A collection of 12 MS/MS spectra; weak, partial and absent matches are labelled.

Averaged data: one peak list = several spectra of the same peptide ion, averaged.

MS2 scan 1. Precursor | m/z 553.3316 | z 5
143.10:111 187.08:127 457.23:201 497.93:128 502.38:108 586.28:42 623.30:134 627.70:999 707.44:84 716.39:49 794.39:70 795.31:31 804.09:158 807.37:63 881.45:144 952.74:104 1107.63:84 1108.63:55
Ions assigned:
- b2, 143.10
- y4, 457.23
- y9^2, 497.93
- b18^3, 627.70
- y6, 707.44
- y7, 794.39
- y7 isotope, 795.31
- y22^3, 804.09
- y8, 881.45
- y18^2, 952.74
- y10, 1107.63
- y10 isotope, 1108.63
Interpretation: AAIPTIQ(+0.98)YILSKGAKVILSSHLGRPK
Est. probability: 0.90
Competing matches: none found
Calculated mass: 2761.6218 Da

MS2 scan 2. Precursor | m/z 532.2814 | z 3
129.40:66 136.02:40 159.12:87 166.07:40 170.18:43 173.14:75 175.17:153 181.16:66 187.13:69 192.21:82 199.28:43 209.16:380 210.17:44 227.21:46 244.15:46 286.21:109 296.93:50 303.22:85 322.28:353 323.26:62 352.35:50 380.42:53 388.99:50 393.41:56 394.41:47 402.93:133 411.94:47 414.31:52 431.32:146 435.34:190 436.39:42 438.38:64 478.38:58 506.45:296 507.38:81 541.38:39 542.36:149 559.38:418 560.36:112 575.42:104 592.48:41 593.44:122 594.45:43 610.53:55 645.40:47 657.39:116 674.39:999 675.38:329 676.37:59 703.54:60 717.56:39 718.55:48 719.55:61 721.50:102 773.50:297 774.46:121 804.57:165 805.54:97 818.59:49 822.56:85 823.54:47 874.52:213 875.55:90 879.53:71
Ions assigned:
- y1, 175.17
- a2, 181.16
- b2, 209.16
- y2-NH3, 286.21
- y2, 303.22
- b3, 322.28
- b8-H2O^2, 402.93
- b8^2, 411.94
- y3-NH3, 414.31
- y3, 431.32
- b4, 435.34
- b4 isotope, 436.39
- a5, 478.38
- b5, 506.45
- b5 isotope, 507.38
- y4-H2O, 541.38
- y4-NH3, 542.36
- y4, 559.38
- y4 isotope, 560.36
- b6-H2O, 575.42
- b6, 593.44
- b6 isotope, 594.45
- y5-NH3, 657.39
- y5, 674.39
- y5 isotope, 675.38
- b7, 721.50
- y6, 773.50
- y6 isotope, 774.46
- b8-H2O, 804.57
- b8-H2O isotope, 805.54
- b8, 822.56
- b8 isotope, 823.54
- y7, 874.52
- y7 isotope, 875.55
Interpretation: AHILASQTVDQQQR
Est. probability: 0.99
Competing matches: none found
Calculated mass: 1593.8223 Da

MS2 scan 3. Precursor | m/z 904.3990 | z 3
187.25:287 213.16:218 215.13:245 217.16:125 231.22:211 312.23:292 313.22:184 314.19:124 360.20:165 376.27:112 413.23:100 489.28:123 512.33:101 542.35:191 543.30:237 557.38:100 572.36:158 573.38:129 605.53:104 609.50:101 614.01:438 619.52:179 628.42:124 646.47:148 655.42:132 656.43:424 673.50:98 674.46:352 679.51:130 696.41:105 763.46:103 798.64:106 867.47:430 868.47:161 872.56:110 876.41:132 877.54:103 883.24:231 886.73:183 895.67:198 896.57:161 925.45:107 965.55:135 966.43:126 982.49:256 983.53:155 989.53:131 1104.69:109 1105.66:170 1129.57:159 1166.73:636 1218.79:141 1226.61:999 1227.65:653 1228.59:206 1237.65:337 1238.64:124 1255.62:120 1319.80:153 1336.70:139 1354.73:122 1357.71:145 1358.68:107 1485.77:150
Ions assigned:
- a2, 187.25
- b2, 215.13
- b5-H2O, 512.33
- y5, 609.50
- y11^2, 614.01
- b13-H2O^2, 619.52
- b13^2, 628.42
- y18^3, 646.47
- y12^2 or y6-NH3, 679.51
- y6, 696.41
- y8, 867.47
- y8 isotope, 868.47
- y9, 982.49
- y9 isotope, 983.53
- y10, 1129.57
- y11, 1226.61
- y11 isotope, 1227.65
- b13-H2O, 1237.65
- b13-H2O isotope, 1238.64
- b13, 1255.62
- b14, 1354.73
- y12, 1357.71
- y12 isotope, 1358.68
- b15, 1485.77
Interpretation: DVVSEGMGHQAGSVMPFDGNSYSSPR
Est. probability: 0.90
Competing matches: none found
Calculated mass: 2710.1752 Da

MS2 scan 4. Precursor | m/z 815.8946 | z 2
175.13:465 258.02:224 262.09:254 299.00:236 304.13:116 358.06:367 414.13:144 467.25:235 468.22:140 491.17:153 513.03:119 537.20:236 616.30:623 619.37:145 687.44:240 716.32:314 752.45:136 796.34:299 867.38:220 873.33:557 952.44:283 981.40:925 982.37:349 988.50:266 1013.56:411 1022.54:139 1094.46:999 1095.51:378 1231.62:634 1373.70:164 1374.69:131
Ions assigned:
- y1, 175.13
- b2, 258.02
- y2, 304.13
- y3, 467.25
- y8^2, 491.17
- b5, 537.20
- y10^2, 616.30
- y12^2, 687.44
- y6, 796.34
- y7, 867.38
- y8, 981.40
- y8 isotope, 982.37
- y9, 1094.46
- y9 isotope, 1095.51
- y10, 1231.62
- y12, 1373.70
- y12 isotope, 1374.69
Interpretation: EQAAHLNAISEYER
Est. probability: 0.99
Competing matches: none found
Calculated mass: 1629.7747 Da

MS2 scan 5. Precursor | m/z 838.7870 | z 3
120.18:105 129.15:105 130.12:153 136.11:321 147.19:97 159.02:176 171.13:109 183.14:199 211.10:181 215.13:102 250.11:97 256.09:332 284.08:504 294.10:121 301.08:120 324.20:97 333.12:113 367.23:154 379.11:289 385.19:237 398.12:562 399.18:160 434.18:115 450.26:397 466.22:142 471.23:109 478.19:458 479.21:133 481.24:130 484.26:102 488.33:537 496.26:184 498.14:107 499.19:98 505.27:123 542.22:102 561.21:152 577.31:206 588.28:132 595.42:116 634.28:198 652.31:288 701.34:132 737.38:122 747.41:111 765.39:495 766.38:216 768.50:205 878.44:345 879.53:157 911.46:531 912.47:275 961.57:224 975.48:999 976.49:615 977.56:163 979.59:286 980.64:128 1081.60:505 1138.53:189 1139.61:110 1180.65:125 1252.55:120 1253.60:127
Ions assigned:
- Imm-Y, 136.11
- y1, 147.19
- Imm-W, 159.02
- y2, 333.12
- b4-H2O, 379.11
- y3, 434.18
- b5-H2O, 478.19
- b5-H2O isotope, 479.21
- y8^2, 488.33
- b5, 496.26
- y4, 505.27
- b6-H2O, 577.31
- b6, 595.42
- b7-H2O or y5-H2O, 634.28
- y5 or b7, 652.31
- a8, 737.38
- b8-H2O or y6-H2O, 747.41
- y6 or b8, 765.39
- y12^2, 768.50
- y7 or b9, 878.44
- b10-H2O, 961.57
- y8, 975.48
- y8 isotope, 976.49
- b10, 979.59
- b10 isotope, 980.64
- y9, 1138.53
- y9 isotope, 1139.61
- y10, 1252.55
Interpretation: EPIGVVGLITPWNYPLLM(+15.99)ATWK
Est. probability: 0.99
Competing matches: none found
Calculated mass: 2513.3392 Da

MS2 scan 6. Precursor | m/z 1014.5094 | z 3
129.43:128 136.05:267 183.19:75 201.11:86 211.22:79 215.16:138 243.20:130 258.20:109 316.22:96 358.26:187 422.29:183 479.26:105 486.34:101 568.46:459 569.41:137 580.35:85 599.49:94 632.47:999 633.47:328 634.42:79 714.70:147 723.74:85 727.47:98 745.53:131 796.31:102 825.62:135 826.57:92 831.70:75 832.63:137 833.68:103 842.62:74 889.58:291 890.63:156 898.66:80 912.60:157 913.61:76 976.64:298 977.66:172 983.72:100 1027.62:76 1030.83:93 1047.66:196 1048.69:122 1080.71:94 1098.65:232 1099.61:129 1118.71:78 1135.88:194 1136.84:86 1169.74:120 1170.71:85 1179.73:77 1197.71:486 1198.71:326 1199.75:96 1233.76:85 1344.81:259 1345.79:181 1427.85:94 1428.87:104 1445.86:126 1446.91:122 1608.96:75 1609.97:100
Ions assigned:
- Imm-Y, 136.05
- a2, 215.16
- b2, 243.20
- y2-NH3, 258.20
- y3, 422.29
- a5, 486.34
- b11^2 or a6, 599.49
- y5, 632.47
- y5 isotope, 633.47
- b13^2, 723.74
- y6-H2O, 727.47
- y6, 745.53
- b15-H2O^2, 831.70
- y7, 832.63
- y8, 889.58
- y8 isotope, 890.63
- b8, 898.66
- y9, 976.64
- y9 isotope, 977.66
- b9, 1027.62
- y10, 1047.66
- y10 isotope, 1048.69
- b10-H2O, 1080.71
- b10, 1098.65
- b10 isotope, 1099.61
- y11, 1118.71
- a11, 1169.74
- b11-H2O, 1179.73
- b11, 1197.71
- b11 isotope, 1198.71
- y12, 1233.76
- b12, 1344.81
- b12 isotope, 1345.79
- b13-H2O, 1427.85
- b13-NH3, 1428.87
- b13, 1445.86
- b13 isotope, 1446.91
- b14, 1608.96
Interpretation: ELISAIDREAVFTYAEDAASGSLPLM(+15.99)QK
Est. probability: 0.99
Competing matches: none found
Calculated mass: 3040.5063 Da

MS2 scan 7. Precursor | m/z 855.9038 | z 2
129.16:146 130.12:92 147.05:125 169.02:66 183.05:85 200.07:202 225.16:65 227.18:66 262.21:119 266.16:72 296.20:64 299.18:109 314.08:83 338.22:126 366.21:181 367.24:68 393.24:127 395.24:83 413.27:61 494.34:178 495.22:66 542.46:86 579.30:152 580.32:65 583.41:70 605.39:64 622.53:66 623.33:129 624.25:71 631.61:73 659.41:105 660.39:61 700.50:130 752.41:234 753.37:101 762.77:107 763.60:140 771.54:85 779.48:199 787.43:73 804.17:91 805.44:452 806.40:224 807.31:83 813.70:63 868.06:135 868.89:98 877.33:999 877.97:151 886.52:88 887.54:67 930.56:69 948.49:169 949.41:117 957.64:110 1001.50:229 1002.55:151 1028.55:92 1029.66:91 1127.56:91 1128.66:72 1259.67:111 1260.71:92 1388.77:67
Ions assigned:
- y1-H2O, 129.16
- y1, 147.05
- b2-H2O, 169.02
- y2, 262.21
- a3, 296.20
- y3, 393.24
- y5, 579.30
- y5 isotope, 580.32
- y7-H2O, 787.43
- y7, 805.44
- y7 isotope, 806.40
- y8-H2O, 886.52
- y9, 1001.50
- y9 isotope, 1002.55
- y11, 1259.67
- y11 isotope, 1260.71
Interpretation: ADHKEEPVPESVMDK
Est. probability: 0.99
Competing matches: none found
Calculated mass: 1709.7931 Da

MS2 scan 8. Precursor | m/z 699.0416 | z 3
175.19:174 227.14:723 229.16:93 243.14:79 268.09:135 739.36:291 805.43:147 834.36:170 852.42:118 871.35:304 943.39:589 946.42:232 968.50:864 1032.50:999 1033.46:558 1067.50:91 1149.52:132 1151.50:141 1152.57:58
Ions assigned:
- b7-NH3, 834.36
- b15^2, 852.42
- b8-H2O, 946.42
- y9, 1032.50
- y9 isotope, 1033.46
Interpretation: EHQIIETLVPGLKDEVM(+15.99)K
Est. probability: 0.60
Competing matches: none found

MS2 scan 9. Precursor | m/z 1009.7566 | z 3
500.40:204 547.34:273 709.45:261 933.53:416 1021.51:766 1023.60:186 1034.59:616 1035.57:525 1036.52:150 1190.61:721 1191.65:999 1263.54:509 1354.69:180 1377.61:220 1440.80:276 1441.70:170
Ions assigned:
- y4, 500.40
- b5, 547.34
- y9, 933.53
- y10, 1034.59
- y12, 1190.61
- y23^2, 1191.65
- b13-NH3, 1354.69
- y14, 1440.80
- y14 isotope, 1441.70
Interpretation: ASSDWVMGSMM(+15.99)N(+0.98)GTDSYGVTTGFGATSHR
Est. probability: 0.35
Competing matches: ASSDWVMGSM(+15.99)MN(+0.98)GTDSYGVTTGFGATSHR - 0.35; ASSDWVM(+15.99)GSMMN(+0.98)GTDSYGVTTGFGATSHR - 0.20

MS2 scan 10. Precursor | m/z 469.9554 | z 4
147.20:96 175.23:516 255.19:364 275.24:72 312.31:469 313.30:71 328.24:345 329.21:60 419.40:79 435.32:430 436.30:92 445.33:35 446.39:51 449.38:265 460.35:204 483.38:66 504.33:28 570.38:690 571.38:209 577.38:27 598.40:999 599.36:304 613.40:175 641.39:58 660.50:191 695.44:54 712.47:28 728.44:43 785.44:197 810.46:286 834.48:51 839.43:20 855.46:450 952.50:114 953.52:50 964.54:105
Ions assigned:
- y1, 175.23
- b2-NH3, 255.19
- y2, 312.31
- y7-H2O^2, 419.40
- b3, 435.32
- b3 isotope, 436.30
- y3, 449.38
- a4, 570.38
- b4, 598.40
- b4 isotope, 599.36
- b5, 695.44
- b6, 810.46
- y7, 855.46
- y8, 952.50
- y8 isotope, 953.52
Interpretation: DRYYPDDPAGDYHHR
Est. probability: 0.99
Competing matches: none found
Calculated mass: 1875.7925 Da

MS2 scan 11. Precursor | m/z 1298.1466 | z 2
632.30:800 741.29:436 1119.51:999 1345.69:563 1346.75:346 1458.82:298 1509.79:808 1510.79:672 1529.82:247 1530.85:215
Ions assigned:
- y6, 632.30
- y11, 1119.51
- y13, 1345.69
- y13 isotope, 1346.75
- y14, 1458.82
- y15, 1529.82
- y15 isotope, 1530.85
Interpretation: (+42.01)-ASGELAC(+57.02)TYAALILSDDGIAITAEK
Est. probability: 0.60
Competing matches: none found

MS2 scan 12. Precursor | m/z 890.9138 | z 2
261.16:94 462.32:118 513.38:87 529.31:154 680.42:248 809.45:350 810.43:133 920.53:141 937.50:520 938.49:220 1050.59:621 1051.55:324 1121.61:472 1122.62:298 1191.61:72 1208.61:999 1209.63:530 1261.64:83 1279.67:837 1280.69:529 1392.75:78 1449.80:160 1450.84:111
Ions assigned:
- y4, 462.32
- y6, 680.42
- y7, 809.45
- y7 isotope, 810.43
- y8-NH3, 920.53
- y8, 937.50
- y8 isotope, 938.49
- y9, 1050.59
- y9 isotope, 1051.55
- y10, 1121.61
- y10 isotope, 1122.62
- y11-NH3, 1191.61
- y11, 1208.61
- y11 isotope, 1209.63
- y12-H2O, 1261.64
- y12, 1279.67
- y12 isotope, 1280.69
- y13, 1392.75
- y14, 1449.80
- y14 isotope, 1450.84
Interpretation: AMEGLASALQEMSAESR
Est. probability: 0.99
Competing matches: none found
Calculated mass: 1779.8131 Da

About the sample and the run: The sample under study is from Zea mays. Tandem mass spectra were obtained by HCD. MS2 resolution: low (0.5 m/z tolerance).